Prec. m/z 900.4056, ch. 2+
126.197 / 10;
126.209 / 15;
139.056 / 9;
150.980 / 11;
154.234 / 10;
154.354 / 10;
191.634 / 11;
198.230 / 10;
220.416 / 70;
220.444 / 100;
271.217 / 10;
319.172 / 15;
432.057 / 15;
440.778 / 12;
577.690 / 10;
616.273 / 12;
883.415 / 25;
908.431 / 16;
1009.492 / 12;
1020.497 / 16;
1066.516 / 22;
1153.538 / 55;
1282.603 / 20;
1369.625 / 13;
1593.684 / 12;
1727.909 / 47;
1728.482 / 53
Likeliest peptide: AGGTGSSESGTGSSSASISGR
Confidence: 90%
Modifications: none; Share of listed intensity explained: 25%; Backbone bonds with an ion: 7 of 20; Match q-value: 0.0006; Protein's organism: Drosophila melanogaster; Observed mass: 1798.797 Da; Residues the ladder does not order: A1-S6, G12-I18, S19-R21
Peak annotations:
ion	m/z
y3	319.17
y10	908.43
y11	1009.49
y12	1066.52
y13	1153.54
y14	1282.60
y15	1369.63

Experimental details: This sample is of Drosophila melanogaster origin. The sample: material: flight muscle. Enzyme: trypsin. Instrument used: Q Exactive HF. Fragmentation used: HCD.